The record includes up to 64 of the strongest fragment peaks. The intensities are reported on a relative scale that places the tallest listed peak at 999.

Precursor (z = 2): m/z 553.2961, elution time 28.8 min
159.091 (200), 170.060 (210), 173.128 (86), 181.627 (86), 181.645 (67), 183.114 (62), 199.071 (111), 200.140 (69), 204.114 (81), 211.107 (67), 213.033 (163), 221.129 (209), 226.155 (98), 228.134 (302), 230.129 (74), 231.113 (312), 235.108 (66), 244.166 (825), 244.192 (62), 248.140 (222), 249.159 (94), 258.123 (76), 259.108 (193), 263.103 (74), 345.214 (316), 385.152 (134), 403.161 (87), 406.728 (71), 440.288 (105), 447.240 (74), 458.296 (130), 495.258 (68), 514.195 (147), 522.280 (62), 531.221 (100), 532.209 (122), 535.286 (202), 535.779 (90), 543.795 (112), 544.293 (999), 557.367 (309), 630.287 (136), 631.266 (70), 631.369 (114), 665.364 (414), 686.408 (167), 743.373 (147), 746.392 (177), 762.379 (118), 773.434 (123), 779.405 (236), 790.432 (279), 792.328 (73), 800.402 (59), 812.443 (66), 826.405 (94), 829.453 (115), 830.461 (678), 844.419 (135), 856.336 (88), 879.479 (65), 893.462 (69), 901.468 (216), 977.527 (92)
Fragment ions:
y2 244.166
y3 345.214
y4 458.296
y5 557.367
y6 686.408
y7 773.434
y8 830.461
y9 977.527
y2-H2O 226.155
y4-H2O 440.288
y8-H2O 812.443
y8-H2O 2+ 406.728
b2-H2O 258.123
b2-NH3 259.108
b4-NH3 403.161
b5-H2O 531.221
b5-NH3 532.209
b6-H2O 630.287
b6-NH3 631.266
b7-H2O 743.373
b8-H2O 844.419
a2 248.140
p-H2O 2+ 544.293
Peptide call: QFGSEVLTPK [secure]
Elemental formula: C50H80N12O16 | Theoretical neutral mass: 1104.5815 Da | Precursor mass error: -3.5 ppm | Bonds covered: 8 of 9 | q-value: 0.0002 | Protein match: Mannan polymerase I complex VAN1 subunit (VAN1, P23642) | Species: Saccharomyces cerevisiae | Precursor neutral mass: 1104.578 Da | Peptide ends: one end was not made by the enzyme | Order not shown by the fragments: P9-K10

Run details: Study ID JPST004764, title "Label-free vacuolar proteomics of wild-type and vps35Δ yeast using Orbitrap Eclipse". Derived from Saccharomyces cerevisiae. Conditions of this sample: strain: BY4741; material: isolated vacuoles; genotype: wild type; time: stationary phase. Protease: trypsin. Acquired on Orbitrap Eclipse with HCD.